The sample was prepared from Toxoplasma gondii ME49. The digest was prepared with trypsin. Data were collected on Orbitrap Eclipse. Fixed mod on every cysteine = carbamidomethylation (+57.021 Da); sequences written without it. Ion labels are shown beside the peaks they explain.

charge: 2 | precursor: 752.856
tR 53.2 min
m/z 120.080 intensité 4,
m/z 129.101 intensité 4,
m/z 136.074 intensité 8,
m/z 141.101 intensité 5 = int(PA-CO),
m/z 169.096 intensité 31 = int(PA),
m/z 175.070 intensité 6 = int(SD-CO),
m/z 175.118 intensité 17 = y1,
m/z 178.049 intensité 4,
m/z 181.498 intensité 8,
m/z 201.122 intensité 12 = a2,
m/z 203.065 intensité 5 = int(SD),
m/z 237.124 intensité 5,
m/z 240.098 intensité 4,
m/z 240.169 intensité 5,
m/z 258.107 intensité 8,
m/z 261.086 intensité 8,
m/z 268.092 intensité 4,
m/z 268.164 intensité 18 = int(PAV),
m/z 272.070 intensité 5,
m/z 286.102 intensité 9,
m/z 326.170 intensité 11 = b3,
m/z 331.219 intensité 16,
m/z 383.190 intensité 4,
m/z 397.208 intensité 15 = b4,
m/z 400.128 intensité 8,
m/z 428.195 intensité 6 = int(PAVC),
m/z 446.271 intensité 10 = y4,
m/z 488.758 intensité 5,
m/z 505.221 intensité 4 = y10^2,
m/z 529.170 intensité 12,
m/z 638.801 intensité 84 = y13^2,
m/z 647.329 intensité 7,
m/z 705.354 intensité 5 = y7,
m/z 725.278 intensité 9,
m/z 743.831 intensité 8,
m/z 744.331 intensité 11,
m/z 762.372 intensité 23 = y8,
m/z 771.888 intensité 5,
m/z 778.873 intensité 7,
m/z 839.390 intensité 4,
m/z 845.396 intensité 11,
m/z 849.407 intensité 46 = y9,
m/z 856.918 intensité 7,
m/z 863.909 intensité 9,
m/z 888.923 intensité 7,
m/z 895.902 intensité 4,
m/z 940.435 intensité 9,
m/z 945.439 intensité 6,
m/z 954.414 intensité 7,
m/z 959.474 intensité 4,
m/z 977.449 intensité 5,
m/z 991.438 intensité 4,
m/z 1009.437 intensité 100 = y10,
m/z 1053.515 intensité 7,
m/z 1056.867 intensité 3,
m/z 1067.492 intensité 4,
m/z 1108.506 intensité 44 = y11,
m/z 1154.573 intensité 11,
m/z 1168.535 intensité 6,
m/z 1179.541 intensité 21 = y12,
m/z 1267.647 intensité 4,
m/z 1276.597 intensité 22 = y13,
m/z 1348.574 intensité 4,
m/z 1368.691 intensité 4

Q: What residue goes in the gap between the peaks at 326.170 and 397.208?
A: Delta = 71.038; match: alanine (A) (residue mass 71.037).

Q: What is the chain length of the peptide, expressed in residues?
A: Residue count: 15.

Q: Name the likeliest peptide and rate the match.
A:
- DLPAVCSGGSDSALR 99%

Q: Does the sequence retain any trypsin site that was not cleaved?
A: Missed cleavages: none.

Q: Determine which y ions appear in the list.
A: y1, y4, y7, y8, y9, y10, y11, y12 and y13.

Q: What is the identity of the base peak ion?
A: m/z 1009.437 is identified as y10, representing the last 10 residues (CSGGSDSALR), charge 1+.

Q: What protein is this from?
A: RNA recognition motif-containing protein (TGME49_211020, A0A125YMJ8), residues 49 to 63.